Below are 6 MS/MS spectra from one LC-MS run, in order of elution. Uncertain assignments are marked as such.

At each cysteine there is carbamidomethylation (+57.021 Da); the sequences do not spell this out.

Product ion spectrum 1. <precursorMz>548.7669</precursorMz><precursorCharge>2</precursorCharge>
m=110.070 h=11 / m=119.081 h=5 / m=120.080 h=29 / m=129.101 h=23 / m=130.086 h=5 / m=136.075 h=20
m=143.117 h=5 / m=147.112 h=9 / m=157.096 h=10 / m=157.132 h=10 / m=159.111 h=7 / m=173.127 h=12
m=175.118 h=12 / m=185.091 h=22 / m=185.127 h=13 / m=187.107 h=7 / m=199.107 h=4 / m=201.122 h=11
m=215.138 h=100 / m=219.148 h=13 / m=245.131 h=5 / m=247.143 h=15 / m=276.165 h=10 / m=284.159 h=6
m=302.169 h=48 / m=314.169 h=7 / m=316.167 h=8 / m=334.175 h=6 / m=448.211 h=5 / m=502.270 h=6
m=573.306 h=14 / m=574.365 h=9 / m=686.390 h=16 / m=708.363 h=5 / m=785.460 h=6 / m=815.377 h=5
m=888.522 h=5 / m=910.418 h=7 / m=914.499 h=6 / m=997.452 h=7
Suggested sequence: VSSDFLGDTR (0.90)
Calculated mass: 1095.5197 Da; Precursor mass error: -0.4 ppm; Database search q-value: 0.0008
Peak assignments: 120.080 is Imm-F | 159.111 is a(2) | 175.118 is y(1) | 187.107 is b(2) | 276.165 is y(2) | 448.211 is y(4) | 708.363 is y(6) | 910.418 is y(8) | 997.452 is y(9)

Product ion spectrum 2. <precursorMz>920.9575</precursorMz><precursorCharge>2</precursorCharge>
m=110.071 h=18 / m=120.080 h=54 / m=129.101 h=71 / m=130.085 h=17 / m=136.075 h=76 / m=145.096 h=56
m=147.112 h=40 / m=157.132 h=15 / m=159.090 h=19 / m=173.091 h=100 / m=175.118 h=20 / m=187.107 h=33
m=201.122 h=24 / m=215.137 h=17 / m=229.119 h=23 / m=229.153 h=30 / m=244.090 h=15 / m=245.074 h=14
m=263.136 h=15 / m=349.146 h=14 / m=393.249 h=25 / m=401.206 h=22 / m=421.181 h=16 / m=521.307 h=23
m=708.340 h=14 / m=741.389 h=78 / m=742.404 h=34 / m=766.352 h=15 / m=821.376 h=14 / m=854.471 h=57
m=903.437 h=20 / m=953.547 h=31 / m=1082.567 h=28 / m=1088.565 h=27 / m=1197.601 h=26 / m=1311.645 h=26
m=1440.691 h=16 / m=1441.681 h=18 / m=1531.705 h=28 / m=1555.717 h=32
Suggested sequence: LAVDENDEVIGYQFVK with an M+2 precursor (0.90)
Calculated mass: 1837.9098 Da
Peak assignments: 120.080 is Imm-F | 129.101 is y(1)-H2O | 130.085 is y(1)-NH3 | 136.075 is Imm-Y | 147.112 is y(1) | 157.132 is a(2) | 201.122 is EV-CO internal | 229.119 is EV internal | 229.153 is y(2)-NH3 | 244.090 is EN internal | 245.074 is DE internal | 349.146 is GYQ internal | 393.249 is y(3) | 521.307 is y(4) | 741.389 is y(6) | 854.471 is y(7) | 953.547 is y(8) | 1082.567 is y(9) | 1197.601 is y(10) | 1311.645 is y(11) | 1440.691 is y(12) | 1555.717 is y(13)

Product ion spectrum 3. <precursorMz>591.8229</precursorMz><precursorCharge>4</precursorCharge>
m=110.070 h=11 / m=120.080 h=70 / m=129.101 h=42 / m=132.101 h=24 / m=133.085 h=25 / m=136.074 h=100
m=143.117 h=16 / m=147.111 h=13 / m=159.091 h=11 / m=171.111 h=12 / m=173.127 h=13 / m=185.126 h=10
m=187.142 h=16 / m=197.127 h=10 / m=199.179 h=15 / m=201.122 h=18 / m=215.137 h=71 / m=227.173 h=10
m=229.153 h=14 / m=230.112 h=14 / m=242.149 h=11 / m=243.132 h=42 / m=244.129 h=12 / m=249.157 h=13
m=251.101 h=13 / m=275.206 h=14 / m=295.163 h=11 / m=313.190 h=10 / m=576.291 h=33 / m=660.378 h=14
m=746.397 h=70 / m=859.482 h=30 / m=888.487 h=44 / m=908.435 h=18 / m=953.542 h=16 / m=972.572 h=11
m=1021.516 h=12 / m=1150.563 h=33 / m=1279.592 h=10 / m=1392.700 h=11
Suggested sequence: IESGIIHVGDEVE(me)ILGLGEDKK (0.30); alternatively IESGIIHVGDE(me)VEILGLGEDKK (0.05); alternatively something else (0.65)
Too few site-determining ions to place the modification firmly.
Peak assignments, assuming the first: 110.070 is Imm-H | 129.101 is y(1)-H2O | 143.117 is GI-CO internal | 147.111 is y(1) | 171.111 is GI internal | 199.179 is II-CO internal | 215.137 is a(2) | 227.173 is II internal | 243.132 is b(2) | 244.129 is DK internal | 275.206 is y(2) | 576.291 is y(5) | 746.397 is y(7) | 859.482 is y(8) | 888.487 is b(9)-H2O | 972.572 is y(9) | 1021.516 is b(10) | 1150.563 is b(11) | 1392.700 is b(13)

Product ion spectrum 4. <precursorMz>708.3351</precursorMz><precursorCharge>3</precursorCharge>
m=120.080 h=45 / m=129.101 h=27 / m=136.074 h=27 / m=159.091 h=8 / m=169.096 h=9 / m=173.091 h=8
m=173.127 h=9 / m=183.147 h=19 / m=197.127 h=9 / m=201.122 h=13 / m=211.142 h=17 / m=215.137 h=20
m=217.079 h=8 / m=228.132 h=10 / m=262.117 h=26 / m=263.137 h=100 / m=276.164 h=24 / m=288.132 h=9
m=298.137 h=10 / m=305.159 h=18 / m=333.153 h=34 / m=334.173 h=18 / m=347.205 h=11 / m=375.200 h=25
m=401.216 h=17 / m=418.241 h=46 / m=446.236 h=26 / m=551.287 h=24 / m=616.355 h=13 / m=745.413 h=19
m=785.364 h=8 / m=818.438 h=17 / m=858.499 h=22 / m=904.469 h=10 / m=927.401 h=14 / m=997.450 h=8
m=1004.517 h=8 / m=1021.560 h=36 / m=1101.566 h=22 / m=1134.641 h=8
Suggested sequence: unassigned

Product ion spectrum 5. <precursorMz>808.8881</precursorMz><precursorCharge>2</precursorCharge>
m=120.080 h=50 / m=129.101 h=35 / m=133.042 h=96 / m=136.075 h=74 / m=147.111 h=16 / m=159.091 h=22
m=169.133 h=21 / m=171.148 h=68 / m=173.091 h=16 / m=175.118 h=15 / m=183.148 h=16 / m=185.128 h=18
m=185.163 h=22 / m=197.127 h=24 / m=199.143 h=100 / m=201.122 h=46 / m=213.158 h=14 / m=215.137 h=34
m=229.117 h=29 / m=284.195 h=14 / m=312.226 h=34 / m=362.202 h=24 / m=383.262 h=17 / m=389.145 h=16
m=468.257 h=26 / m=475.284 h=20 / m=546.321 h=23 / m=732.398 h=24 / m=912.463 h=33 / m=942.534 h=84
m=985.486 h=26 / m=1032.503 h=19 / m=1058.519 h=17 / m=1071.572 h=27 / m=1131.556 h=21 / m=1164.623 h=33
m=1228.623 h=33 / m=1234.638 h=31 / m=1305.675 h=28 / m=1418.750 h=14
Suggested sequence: DLCPVDYLAYM(ox)LK (0.80); alternatively something else (0.20)
Peak assignments: 129.101 is y(1)-H2O | 133.042 is Imm-C(cam) | 136.075 is Imm-Y | 147.111 is y(1) | 201.122 is a(2) | 229.117 is b(2) | 389.145 is b(3) | 1032.503 is y(8) | 1131.556 is y(9) | 1164.623 is y(10)-CH4SO | 1228.623 is y(10)

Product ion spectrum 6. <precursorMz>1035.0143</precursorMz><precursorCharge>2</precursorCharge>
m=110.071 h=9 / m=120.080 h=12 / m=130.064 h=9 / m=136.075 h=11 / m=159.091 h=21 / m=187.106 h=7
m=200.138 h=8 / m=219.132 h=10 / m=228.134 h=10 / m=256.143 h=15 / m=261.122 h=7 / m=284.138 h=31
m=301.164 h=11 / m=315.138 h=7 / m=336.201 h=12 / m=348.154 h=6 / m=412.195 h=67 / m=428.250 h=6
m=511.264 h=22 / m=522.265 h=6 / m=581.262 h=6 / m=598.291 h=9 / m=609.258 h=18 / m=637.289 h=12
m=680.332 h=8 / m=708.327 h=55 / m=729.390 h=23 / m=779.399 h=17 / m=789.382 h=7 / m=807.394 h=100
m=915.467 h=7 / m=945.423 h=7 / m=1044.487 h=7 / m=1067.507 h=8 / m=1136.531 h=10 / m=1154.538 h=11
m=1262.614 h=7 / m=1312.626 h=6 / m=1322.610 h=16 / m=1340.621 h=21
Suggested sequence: VVHGEDAVPYSWPWQVSL (0.99)
Calculated mass: 2068.0054 Da; Precursor mass error: +4.2 ppm; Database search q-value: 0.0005
Peak assignments: 110.071 is Imm-H | 136.075 is Imm-Y | 159.091 is Imm-W | 187.106 is VS internal | 200.138 is QV-CO internal | 219.132 is y(2) | 228.134 is QV internal | 256.143 is WP-CO internal | 261.122 is PY internal | 284.138 is WP internal | 336.201 is b(3) | 348.154 is PYS internal | 412.195 is PWQ internal | 428.250 is y(4)-H2O | 511.264 is PWQV internal | 522.265 is b(5) | 598.291 is PWQVS internal | 637.289 is b(6) | 680.332 is a(7) | 708.327 is b(7) | 729.390 is y(6) | 779.399 is a(8) | 789.382 is b(8)-H2O | 807.394 is b(8) | 915.467 is y(7) | 1067.507 is b(10) | 1136.531 is b(11)-H2O | 1154.538 is b(11) | 1262.614 is y(10) | 1312.626 is a(12) | 1322.610 is b(12)-H2O | 1340.621 is b(12)

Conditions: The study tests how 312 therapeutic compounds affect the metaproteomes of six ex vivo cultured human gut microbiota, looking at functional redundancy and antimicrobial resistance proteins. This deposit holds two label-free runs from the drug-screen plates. Sample conditions: organism: human gut metagenome; material: feces (ex vivo cultured gut microbiota). Proteolysis: trypsin. The mass spectrometer used was Orbitrap Exploris 480, with HCD as the fragmentation method.